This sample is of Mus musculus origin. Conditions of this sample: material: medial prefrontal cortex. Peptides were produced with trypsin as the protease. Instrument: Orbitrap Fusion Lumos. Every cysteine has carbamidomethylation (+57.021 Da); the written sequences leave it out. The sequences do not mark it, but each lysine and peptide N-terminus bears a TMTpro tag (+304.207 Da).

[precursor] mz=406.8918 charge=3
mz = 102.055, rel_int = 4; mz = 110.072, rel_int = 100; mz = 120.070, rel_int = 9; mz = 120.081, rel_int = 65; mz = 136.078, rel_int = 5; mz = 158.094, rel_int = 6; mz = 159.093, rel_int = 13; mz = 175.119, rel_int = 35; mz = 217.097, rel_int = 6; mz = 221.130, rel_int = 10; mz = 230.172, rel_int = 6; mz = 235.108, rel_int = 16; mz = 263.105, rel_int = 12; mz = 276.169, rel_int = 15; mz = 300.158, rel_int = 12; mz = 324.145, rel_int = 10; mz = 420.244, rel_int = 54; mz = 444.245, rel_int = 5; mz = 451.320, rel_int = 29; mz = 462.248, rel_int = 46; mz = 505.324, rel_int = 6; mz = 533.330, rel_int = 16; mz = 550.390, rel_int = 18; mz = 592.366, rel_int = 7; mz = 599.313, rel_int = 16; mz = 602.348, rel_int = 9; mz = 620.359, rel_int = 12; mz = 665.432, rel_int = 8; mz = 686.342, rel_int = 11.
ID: DLSHWTR
Probability: 99%
PTMs: only the fixed ones; Mass error: +4.8 ppm; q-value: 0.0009; Protein match: Beta-1-syntrophin (Sntb1, Q99L88); Protein positions: 419-425; Organism: Mus musculus; Precursor neutral mass: 1217.654 Da; Residues whose order the peaks leave open: none
Fragment annotation: 175.119 [y1], 276.169 [y2], 462.248 [y3], 599.313 [y4], 300.158 [y4²⁺], 686.342 [y5], 420.244 [b1], 533.330 [b2], 620.359 [b3], 158.094 [y1-NH3], 444.245 [y3-H2O], 602.348 [b3-H2O], 592.366 [a3], 324.145 [internal HW], 110.072 [immonium H], 159.093 [immonium W]